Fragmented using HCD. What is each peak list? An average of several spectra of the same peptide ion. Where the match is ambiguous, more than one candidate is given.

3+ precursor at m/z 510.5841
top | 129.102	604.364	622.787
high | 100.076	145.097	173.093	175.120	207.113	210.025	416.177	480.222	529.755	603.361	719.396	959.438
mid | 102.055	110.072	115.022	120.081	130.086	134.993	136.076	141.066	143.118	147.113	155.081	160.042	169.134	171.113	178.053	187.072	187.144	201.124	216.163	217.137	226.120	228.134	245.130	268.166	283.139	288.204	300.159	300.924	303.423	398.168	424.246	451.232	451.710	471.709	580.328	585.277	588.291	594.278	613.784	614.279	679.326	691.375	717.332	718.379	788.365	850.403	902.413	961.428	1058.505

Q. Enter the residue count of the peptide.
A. It has 14 residues.

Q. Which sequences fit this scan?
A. ATLGEVGNAEHMLR(+31.99), probability 99%

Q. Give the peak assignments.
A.
- 102.055: Imm-E
- 110.072: Imm-H
- 145.097: a2
- 155.081: b2-H2O
- 173.093: b2
- 226.120: y3(2+)
- 268.166: b3-H2O
- 300.159: internal-LGE
- 451.232: y3
- 451.710: y7(2+)
- 471.709: y8-NH3(2+)
- 480.222: y8(2+)
- 529.755: y9(2+)
- 585.277: y10-H2O(2+)
- 588.291: y4
- 594.278: y10(2+)
- 613.784: y11-H2O(2+)
- 614.279: y11-NH3(2+)
- 622.787: y11(2+)
- 679.326: y12(2+)
- 717.332: y5
- 788.365: y6
- 902.413: y7
- 959.438: y8
- 1058.505: y9

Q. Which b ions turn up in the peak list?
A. b2.